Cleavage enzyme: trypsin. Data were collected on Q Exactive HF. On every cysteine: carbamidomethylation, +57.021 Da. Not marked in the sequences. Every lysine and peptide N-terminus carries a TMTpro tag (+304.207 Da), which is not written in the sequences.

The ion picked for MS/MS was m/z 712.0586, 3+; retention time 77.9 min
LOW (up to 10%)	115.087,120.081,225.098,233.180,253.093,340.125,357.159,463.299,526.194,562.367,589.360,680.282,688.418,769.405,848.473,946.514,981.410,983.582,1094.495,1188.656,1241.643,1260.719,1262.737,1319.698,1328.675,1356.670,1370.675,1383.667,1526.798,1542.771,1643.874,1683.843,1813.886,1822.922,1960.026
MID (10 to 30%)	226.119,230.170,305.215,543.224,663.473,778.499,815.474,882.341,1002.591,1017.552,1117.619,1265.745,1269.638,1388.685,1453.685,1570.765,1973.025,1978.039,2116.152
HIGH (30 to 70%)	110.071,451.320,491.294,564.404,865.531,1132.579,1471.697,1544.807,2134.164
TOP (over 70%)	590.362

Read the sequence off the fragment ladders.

The precursor has m/z 712.0586 and charge 3+, which gives a neutral mass of 2133.154 Da.

Take water plus a proton (19.018) as the start and read the y series from the C-terminus:
y1 451.320: +432.302 = K(+304.21)
y2 564.404: +113.084 = L/I
y3 663.473: +99.069 = V
y4 778.499: +115.026 = D
y5 865.531: +87.032 = S
y6 1002.591: +137.060 = H
y7 1117.619: +115.028 = D
y8 1188.656: +71.037 = A
y9 1319.698: +131.042 = M
y11 1544.807: +225.109 = perhaps P + Q (order unknown)
y12 1643.874: +99.067 = V
Going from the last y ion to the whole peptide (MH+): 490.29 = W with the terminal +304.21

b ladder (N-terminus first), start = proton (1.007):
b1 491.294: +490.287 = W with the terminal +304.21
b2 590.362: +99.068 = V
b4 815.474: +225.112 = perhaps P + Q (order unknown)
b5 946.514: +131.040 = M
b6 1017.552: +71.038 = A
b7 1132.579: +115.027 = D
b8 1269.638: +137.059 = H
b9 1356.670: +87.032 = S
b10 1471.697: +115.027 = D
b11 1570.765: +99.068 = V
b12 1683.843: +113.078 = L/I
What is left from the last b ion to MH+ less water: 432.31 = K(+304.21)

Result: WV<225.112>MADHSDVLK, incomplete where a mass is shown. Mass does not tell L from I, so L stands for either.

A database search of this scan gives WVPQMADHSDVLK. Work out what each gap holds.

225.112 Da is PQ, whose residues add up to 225.111.
Its calculated mass is 2133.154 Da, and the precursor gives 2133.154.

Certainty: 99%
Peak labels: y1 at 451.320, y2 at 564.404, y3 at 663.473, y4 at 778.499, y5 at 865.531, y6 at 1002.591, y7 at 1117.619, y8 at 1188.656, y9 at 1319.698, y11 at 1544.807, y12 at 1643.874, b1 at 491.294, b2 at 590.362, b4 at 815.474, b5 at 946.514, b6 at 1017.552, b7 at 1132.579, b8 at 1269.638, b9 at 1356.670, b10 at 1471.697, b11 at 1570.765, b12 at 1683.843, y11-18 at 1526.798, b10-18 at 1453.685, a1 at 463.299, a2 at 562.367, a8 at 1241.643, a9 at 1328.675, a11 at 1542.771, precursor at 2134.164, int. HS at 225.098, int. PQ at 226.119, int. DH at 253.093, int. DHS at 340.125, int. PQM at 357.159, int. PQMAD at 543.224, int. PQMADH at 680.282, Imm-H at 110.071, tag ion at 305.215